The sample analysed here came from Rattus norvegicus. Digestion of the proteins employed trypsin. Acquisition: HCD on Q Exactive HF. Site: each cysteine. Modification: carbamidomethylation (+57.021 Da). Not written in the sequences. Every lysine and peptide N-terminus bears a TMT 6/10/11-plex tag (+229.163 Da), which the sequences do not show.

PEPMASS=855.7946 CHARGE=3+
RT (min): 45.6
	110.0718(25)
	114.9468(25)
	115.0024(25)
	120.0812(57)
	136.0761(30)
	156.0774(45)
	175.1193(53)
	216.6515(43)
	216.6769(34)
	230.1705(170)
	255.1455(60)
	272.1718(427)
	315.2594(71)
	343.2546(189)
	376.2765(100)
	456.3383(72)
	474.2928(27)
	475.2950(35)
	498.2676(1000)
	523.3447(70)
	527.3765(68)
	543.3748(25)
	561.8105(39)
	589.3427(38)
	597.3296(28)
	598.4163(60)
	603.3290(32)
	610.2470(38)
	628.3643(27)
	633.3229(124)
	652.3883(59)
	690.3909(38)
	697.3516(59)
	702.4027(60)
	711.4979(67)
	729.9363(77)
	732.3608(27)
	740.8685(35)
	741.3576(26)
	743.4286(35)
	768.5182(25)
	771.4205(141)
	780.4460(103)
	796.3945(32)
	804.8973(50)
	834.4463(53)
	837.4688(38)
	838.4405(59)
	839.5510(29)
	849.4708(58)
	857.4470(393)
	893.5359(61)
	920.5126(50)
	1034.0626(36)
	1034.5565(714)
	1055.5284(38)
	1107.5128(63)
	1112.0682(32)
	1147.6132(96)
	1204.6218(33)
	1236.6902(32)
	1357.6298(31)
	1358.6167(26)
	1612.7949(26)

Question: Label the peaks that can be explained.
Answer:
175.1193,y1 +R
272.1718,y2 +P
498.2676,y4 +PE
1107.5128,y10
1055.5284,y20^2+
1112.0682,y21^2+ +I
343.2546,b1 +L
456.3383,b2 +I
527.3765,b3 +A
598.4163,b4 +A
711.4979,b5 +L
768.5182,b6 +G
839.5510,b7 +A
729.9363,b12^2+
1034.5565,b18^2+
1147.6132,b20^2+ +PE
255.1455,y2-NH3
315.2594,a1
610.2470,int. PPGEND
136.0761,Y immonium
230.1705,whole tag

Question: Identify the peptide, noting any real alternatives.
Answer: LIAALGAYTAQRPPGENDPEPR
Confidence: very strong, 99%

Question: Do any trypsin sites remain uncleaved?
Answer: There are none.